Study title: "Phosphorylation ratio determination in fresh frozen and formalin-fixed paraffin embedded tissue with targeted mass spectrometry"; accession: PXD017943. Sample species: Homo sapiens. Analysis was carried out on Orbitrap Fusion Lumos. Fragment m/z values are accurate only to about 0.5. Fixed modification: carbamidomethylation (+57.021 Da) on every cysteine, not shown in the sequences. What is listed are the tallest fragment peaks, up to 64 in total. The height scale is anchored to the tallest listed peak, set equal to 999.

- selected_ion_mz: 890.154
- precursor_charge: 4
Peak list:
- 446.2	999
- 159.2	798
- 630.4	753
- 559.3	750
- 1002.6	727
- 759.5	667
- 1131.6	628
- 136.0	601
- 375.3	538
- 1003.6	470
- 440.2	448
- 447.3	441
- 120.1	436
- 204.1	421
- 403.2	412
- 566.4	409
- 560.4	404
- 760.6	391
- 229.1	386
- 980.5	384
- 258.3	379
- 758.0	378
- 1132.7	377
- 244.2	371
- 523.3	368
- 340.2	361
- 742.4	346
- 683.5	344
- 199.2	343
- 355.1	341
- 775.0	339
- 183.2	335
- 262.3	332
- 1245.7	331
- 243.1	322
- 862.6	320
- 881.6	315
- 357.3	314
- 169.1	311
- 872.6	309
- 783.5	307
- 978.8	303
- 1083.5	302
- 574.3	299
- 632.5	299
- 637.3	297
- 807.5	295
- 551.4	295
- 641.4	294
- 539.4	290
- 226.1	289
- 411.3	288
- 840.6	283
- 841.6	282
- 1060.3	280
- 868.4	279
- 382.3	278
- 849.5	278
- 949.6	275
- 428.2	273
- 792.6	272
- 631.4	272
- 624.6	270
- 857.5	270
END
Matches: no reliable match